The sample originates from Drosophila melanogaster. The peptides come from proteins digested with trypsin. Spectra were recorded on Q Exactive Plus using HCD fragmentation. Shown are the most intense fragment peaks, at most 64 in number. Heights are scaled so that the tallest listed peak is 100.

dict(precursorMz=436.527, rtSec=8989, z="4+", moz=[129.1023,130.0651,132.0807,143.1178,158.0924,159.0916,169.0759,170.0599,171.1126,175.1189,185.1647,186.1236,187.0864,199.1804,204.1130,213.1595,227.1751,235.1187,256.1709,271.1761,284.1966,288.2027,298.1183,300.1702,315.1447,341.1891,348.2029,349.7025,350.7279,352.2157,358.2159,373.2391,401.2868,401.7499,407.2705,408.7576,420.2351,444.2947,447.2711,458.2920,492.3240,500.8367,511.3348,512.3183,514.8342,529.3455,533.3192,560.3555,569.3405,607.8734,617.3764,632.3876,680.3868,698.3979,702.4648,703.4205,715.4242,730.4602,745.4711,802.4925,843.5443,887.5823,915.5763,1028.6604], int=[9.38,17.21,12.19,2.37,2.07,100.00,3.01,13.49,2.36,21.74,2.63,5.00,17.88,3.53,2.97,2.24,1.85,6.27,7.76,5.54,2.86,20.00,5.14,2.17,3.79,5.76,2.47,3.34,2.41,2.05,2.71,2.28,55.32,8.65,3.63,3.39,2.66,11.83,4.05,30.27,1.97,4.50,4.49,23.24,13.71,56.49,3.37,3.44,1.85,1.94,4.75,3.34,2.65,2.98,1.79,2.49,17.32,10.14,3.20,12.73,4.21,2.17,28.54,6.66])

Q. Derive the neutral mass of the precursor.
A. 1742.079 Da, from (m/z − 1.00728) × 4.

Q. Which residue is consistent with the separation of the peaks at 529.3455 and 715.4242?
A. Here the gap is 186.0787, a match for tryptophan (W) with its residue mass of 186.0793.

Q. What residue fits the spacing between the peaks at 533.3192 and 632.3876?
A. Gap 99.0684: valine (V), residue mass 99.0684.

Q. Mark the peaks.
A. 175.12 [y1], 288.20 [y2], 401.29 [y3], 529.35 [y4], 715.42 [y5], 358.22 [y5++], 186.12 [b2], 420.24 [b4], 533.32 [b5], 632.39 [b6], 745.47 [b7], 373.24 [b7++], 802.49 [b8], 401.75 [b8++], 915.58 [b9], 458.29 [b9++], 1028.66 [b10], 514.83 [b10++], 607.87 [b11++], 158.09 [y1-NH3], 271.18 [y2-NH3], 511.33 [y4-H2O], 512.32 [y4-NH3], 698.40 [y5-NH3], 349.70 [y5-NH3++], 887.58 [a9], 143.12 [internal-LG-CO], 171.11 [internal-LG], 185.16 [internal-LV-CO], 199.18 [internal-LL-CO], 213.16 [internal-LV], 227.18 [internal-LL], 235.12 [internal-PH], 284.20 [internal-LGL], 300.17 [internal-LW], 315.14 [internal-WQ], 348.20 [internal-PHL], 447.27 [internal-PHLV], 560.36 [internal-PHLVL], 617.38 [internal-PHLVLG], 159.09 [imm. W]

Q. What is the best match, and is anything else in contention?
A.
- GKPHLVLGLLWQIIR - high, 99%

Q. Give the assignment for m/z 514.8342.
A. m/z 514.8342 corresponds to b10++, i.e. the first 10 residues (GKPHLVLGLL), charge 2+.